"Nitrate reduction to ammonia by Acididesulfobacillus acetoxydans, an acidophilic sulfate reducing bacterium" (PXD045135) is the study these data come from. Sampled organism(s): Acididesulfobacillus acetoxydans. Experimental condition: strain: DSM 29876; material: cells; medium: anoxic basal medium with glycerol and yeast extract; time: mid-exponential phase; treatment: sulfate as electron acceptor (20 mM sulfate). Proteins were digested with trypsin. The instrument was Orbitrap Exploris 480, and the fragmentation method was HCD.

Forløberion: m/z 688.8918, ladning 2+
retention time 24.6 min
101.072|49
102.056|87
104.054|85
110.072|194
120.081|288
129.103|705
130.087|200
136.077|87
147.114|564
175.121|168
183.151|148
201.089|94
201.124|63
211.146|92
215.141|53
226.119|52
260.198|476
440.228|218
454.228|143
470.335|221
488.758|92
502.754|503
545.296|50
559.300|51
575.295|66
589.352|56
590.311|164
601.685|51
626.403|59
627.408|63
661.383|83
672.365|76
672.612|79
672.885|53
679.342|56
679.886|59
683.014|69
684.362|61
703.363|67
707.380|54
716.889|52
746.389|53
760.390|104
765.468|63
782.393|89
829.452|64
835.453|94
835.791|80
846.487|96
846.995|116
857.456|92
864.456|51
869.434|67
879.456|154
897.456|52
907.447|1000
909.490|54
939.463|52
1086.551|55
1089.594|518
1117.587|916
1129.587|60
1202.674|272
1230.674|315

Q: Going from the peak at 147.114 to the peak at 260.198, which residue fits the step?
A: gap=113.084; residue=leucine or isoleucine (L/I); residue mass=113.084

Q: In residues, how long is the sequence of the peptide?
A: 13 residues in total.

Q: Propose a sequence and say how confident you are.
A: AEAFRGAGFPIIK 99%

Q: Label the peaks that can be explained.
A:
907.447 b9
1117.587 b11
129.103 y1-H2O
147.114 y1
1089.594 a11
502.754 b10 2+
260.198 y2
1230.674 b12
120.081 imm F
1202.674 a12
470.335 y4
130.087 y1-NH3
879.456 a9
183.151 internal-PI-CO
454.228 b9 2+
201.089 b2
211.146 internal-PI
102.056 imm E
703.363 b7
575.295 b5
679.886 p-H2O 2+
559.300 b11 2+